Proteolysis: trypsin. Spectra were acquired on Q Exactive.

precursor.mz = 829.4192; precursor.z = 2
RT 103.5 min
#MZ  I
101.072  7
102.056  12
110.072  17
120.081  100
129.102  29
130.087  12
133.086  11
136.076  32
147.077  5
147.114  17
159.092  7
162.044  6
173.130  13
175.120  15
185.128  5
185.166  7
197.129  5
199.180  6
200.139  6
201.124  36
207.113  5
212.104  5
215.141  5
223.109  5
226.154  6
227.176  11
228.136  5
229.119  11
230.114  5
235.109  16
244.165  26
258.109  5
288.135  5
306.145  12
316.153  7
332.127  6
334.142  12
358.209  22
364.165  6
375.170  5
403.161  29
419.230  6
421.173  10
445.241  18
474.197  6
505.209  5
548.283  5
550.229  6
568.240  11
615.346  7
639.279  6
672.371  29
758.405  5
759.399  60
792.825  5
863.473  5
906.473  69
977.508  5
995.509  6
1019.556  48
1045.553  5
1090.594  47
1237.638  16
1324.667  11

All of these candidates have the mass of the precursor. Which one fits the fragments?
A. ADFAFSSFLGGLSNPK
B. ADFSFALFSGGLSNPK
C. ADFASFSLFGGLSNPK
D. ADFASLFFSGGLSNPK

Answer: B

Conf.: confident, 99%
Ion assignments:
ion	m/z
F immonium	120.081
y9	906.473
y8	759.399
y10	1019.556
y11	1090.594
internal-LS	201.124
y1-H2O	129.102
y7	672.371
b4-H2O	403.161
y2	244.165
y3	358.209
y4	445.241
y1	147.114
internal-FS	235.109
internal-LS-CO	173.130
y1-NH3	130.087
b3	334.142
a3	306.145
b5	568.240
b4	421.173
y6	615.346
b6	639.279
b5-H2O	550.229
y2-H2O	226.154
internal-SFAL	419.230
internal-NP	212.104
internal-FS-CO	207.113
internal-GGL	228.136
internal-AL	185.128